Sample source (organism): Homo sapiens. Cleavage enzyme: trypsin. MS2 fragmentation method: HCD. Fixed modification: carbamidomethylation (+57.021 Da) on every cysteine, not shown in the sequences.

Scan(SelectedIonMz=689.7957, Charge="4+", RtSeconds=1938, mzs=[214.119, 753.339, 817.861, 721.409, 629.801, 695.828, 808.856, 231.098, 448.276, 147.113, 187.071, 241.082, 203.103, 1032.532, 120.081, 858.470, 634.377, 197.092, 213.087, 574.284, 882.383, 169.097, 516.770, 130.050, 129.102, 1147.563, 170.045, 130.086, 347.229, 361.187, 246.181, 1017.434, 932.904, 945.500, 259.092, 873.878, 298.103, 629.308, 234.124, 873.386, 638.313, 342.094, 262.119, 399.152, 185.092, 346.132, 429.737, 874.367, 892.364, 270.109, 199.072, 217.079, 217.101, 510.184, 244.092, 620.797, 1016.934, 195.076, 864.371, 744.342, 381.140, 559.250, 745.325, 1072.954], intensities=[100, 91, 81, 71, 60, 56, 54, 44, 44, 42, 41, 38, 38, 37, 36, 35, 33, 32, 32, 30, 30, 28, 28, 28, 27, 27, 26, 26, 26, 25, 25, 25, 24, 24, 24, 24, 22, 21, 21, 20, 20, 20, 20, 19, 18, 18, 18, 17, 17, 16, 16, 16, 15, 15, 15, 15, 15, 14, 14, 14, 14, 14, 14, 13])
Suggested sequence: VNFSEEGETEEDDQDSSHSSVTTVK
Chance of being right: 99%
Modifications: none
Chemical formula: C111H170N30O52
Monoisotopic mass: 2755.1580 Da
Precursor mass error: -1.6 ppm
Intensity explained: 80%
Bonds covered: 18 of 24
Taxon: Homo sapiens
Precursor neutral mass: 2755.154 Da
Identified fragments: 120.081 -> immonium F | 129.102 -> y1-H2O | 130.086 -> y1-NH3 | 147.113 -> y1 | 185.092 -> internal-TT-H2O | 187.071 -> internal-EG | 197.092 -> b2-NH3 | 203.103 -> internal-TT | 213.087 -> internal-ET-H2O | 214.119 -> b2 | 231.098 -> internal-ET | 234.124 -> internal-NF-CO | 241.082 -> internal-EE-H2O | 244.092 -> internal-DQ | 246.181 -> y2 | 259.092 -> internal-EE | 262.119 -> internal-NF | 347.229 -> y3 | 361.187 -> b3 | 429.737 -> y8^2+ | 448.276 -> y4 | 516.770 -> y10^2+ | 559.250 -> b5-H2O | 574.284 -> y11^2+ | 629.308 -> y12-H2O^2+ | 629.801 -> y12-NH3^2+ | 634.377 -> y6 | 638.313 -> y12^2+ | 695.828 -> y13^2+ | 721.409 -> y7 | 753.339 -> y14^2+ | 808.856 -> y15-H2O^2+ | 817.861 -> y15^2+ | 858.470 -> y8 | 864.371 -> a8 | 882.383 -> y16^2+ | 892.364 -> b8 | 932.904 -> y17^2+ | 945.500 -> y9 | 1016.934 -> y19-H2O^2+ | 1017.434 -> y19-H2O^2+ M+1 | 1032.532 -> y10 | 1147.563 -> y11